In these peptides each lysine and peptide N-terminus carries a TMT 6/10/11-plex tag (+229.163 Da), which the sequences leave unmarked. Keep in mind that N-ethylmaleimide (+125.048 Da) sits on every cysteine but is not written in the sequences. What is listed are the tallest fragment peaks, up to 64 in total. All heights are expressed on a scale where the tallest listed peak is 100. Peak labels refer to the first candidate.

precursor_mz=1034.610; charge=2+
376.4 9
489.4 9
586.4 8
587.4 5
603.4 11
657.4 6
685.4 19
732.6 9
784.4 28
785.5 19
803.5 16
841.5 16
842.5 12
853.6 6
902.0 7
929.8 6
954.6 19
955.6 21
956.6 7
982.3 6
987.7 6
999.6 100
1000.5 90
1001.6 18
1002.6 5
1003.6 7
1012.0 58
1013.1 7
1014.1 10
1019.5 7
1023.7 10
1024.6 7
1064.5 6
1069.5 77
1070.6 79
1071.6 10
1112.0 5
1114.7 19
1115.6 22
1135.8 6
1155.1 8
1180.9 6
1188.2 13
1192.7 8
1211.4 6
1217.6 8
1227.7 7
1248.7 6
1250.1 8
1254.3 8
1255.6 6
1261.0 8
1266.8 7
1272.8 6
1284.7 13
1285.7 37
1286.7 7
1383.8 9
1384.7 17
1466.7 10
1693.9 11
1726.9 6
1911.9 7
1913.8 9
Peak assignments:
376.4  y1 +K
489.4  y2 +I
603.4  y3 +N
732.6  y4 +E
803.5  y5 +A
999.6  y7 +PV
1114.7  y8 +D
1227.7  y9 +I
1284.7  y10 +G
1383.8  y11 +V
685.4  b5
784.4  b6 +V
841.5  b7 +G
954.6  b8 +I
1069.5  b9 +D
1266.8  y10-H2O
657.4  a5
586.4  b4 or y3-NH3
Call: LGAS(fo)VVGIDPVAENIK
Est. probability: 85%
Also possible: none
Modified residues: formylation on S4
Calculated monoisotopic mass: 2067.1982 Da
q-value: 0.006
Taxon: Mus musculus
Residues the ladder does not order: L1-V5, P10-V11

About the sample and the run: Source species: Mus musculus. Cleaved with trypsin. Fragment spectra were generated by CID and measured on LTQ Orbitrap Velos. Fragment m/z values are accurate only to about 0.5.